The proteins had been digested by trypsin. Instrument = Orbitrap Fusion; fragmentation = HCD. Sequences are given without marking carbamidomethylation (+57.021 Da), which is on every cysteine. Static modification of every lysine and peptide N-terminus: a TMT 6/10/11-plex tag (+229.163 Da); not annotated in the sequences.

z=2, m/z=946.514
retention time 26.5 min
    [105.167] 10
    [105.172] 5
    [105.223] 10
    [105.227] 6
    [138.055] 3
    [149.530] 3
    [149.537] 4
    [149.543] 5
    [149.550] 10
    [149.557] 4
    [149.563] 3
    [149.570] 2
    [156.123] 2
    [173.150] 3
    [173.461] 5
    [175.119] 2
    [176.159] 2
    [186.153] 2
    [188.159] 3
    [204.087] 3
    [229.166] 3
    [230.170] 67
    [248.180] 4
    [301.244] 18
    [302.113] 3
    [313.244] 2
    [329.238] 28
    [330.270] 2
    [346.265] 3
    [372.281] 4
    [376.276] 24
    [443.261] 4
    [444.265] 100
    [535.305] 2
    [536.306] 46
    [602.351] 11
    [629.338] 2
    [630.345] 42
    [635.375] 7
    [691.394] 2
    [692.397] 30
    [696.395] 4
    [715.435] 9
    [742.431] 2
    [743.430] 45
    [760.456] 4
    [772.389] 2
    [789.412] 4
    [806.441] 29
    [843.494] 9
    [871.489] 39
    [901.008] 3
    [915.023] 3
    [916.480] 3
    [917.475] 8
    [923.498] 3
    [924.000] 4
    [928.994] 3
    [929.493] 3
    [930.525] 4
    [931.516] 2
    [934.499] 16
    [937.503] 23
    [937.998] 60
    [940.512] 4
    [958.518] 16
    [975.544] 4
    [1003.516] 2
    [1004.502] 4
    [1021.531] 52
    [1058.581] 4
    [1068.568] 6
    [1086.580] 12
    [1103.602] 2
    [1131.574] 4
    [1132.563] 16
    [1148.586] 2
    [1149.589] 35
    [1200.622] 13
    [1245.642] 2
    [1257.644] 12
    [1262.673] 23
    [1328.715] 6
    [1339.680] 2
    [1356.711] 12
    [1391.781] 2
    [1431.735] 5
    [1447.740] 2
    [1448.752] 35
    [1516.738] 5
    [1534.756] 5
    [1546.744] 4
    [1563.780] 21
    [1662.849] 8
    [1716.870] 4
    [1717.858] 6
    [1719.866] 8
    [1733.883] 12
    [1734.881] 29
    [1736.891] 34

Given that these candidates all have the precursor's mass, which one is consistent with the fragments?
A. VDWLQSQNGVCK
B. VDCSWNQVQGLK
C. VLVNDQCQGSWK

Choice A (VDWLQSQNGVCK).

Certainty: 0.90
Annotated peaks:
376.276	y1
536.306	y2
635.375	y3
692.397	y4
806.441	y5
934.499	y6
1021.531	y7
1149.589	y8
1262.673	y9
1448.752	y10
1563.780	y11
329.238	b1
444.265	b2
630.345	b3
743.430	b4
871.489	b5
958.518	b6
1086.580	b7
1200.622	b8
1257.644	b9
1356.711	b10
1516.738	b11
789.412	y5-NH3
917.475	y6-NH3
1003.516	y7-H2O
1004.502	y7-NH3
1131.574	y8-H2O
1132.563	y8-NH3
1245.642	y9-NH3
1431.735	y10-NH3
1546.744	y11-NH3
940.512	b6-H2O
1068.568	b7-H2O
1339.680	b10-NH3
301.244	a1
602.351	a3
715.435	a4
843.494	a5
930.525	a6
1058.581	a7
1328.715	a10
937.503	prec-H2O++
937.998	prec-NH3++
302.113	internal-DW
230.170	intact tag